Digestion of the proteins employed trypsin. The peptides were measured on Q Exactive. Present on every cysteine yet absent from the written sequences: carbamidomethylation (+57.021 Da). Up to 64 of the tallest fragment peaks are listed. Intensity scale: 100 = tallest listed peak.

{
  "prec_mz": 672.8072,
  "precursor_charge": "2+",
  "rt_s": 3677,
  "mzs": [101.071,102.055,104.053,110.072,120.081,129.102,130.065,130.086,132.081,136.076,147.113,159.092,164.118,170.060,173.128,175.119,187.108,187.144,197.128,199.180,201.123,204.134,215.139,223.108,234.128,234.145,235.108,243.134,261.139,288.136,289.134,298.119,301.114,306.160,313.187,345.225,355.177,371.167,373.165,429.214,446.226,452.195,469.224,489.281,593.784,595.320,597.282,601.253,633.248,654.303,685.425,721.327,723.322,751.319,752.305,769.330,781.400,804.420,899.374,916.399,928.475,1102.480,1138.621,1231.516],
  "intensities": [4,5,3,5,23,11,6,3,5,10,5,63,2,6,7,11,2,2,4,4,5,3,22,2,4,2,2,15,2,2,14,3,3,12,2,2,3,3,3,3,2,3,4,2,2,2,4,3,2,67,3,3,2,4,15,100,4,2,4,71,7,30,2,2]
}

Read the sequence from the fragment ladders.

Since the precursor at m/z 672.8072 has charge 2+, its neutral mass is 1343.600 Da.

Take water plus a proton (19.018) as the start and read the y series from the C-terminus:
y1 175.119: +156.101 = R
y2 306.160: +131.041 = M
y3 469.224: +163.064 = Y
y4 597.282: +128.058 = Q
y5 654.303: +57.021 = G
y6 769.330: +115.027 = perhaps D
y7 916.399: +147.069 = F
y8 1102.480: +186.081 = W
y9 1231.516: +129.036 = E
Taking the last y ion from MH+ leaves 113.09 = L/I

We read the b series from the N-terminus, starting from a proton (1.007):
b2 243.134: +242.127 = a gap that may be E + L/I, or K + N (this step gives no order)
b3 429.214: +186.080 = W

From these steps alone: LEWF[gap 115.027]GQYMR. Leu and Ile weigh the same, so both are written L.

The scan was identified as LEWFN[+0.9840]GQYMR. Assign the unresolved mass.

115.027 = N[+0.9840] (calculated 115.027)
The whole peptide comes to 1343.597 Da, against 1343.600 measured.

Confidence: firm, 99%
Marked peaks: 175.119 is y1, 306.160 is y2, 469.224 is y3, 597.282 is y4, 654.303 is y5, 769.330 is y6, 916.399 is y7, 1102.480 is y8, 1231.516 is y9, 243.134 is b2, 429.214 is b3, 289.134 is y2-NH3, 452.195 is y3-NH3, 752.305 is y6-NH3, 899.374 is y7-NH3, 215.139 is a2, 301.114 is internal N[+0.9840]GQ, 101.071 is imm Q, 102.055 is imm E, 104.053 is imm M, 120.081 is imm F, 136.076 is imm Y, 159.092 is imm W